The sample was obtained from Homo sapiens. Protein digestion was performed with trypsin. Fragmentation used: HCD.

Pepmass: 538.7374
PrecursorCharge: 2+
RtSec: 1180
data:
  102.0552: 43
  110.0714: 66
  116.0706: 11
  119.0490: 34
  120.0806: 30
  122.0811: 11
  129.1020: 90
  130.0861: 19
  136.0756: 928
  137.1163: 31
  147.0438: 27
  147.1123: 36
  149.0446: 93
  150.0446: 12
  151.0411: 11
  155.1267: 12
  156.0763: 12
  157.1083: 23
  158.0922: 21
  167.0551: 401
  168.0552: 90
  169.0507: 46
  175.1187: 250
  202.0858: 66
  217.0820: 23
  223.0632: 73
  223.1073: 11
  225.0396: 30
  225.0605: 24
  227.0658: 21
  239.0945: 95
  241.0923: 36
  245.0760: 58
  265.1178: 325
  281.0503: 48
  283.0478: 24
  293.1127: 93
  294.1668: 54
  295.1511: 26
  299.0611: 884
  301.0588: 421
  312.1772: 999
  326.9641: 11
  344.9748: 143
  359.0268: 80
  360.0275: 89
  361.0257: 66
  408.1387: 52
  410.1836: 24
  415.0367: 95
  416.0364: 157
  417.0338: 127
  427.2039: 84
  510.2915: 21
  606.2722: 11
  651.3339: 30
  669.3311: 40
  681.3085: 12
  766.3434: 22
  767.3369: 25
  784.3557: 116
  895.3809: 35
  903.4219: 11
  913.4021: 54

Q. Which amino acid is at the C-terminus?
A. Arginine, R.

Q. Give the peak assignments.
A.
102.0552  imm E
110.0714  imm H
136.0756  imm Y
157.1083  y(1)-H2O
158.0922  y(1)-NH3
175.1187  y(1)
217.0820  int ED-CO
227.0658  int ED-H2O
245.0760  int ED
265.1178  a(2)
293.1127  b(2)
294.1668  y(2)-H2O
295.1511  y(2)-NH3
312.1772  y(2)
408.1387  b(3)
427.2039  y(3)
669.3311  y(5)
766.3434  y(6)-H2O
767.3369  y(6)-NH3
784.3557  y(6)
895.3809  y(7)-H2O
913.4021  y(7)

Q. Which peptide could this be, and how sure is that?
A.
#1 YEDEIN[+0.9840]HR (confidence 0.99)

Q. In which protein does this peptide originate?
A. Keratin, type II cytoskeletal 7 (KRT7, P08729), residues 180 to 187.

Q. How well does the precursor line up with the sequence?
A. The calculated m/z is 538.7358, so the error is +3.0 ppm.

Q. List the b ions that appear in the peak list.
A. b2 and b3.

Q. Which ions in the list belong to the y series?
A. y1, y2, y3, y5, y6 and y7.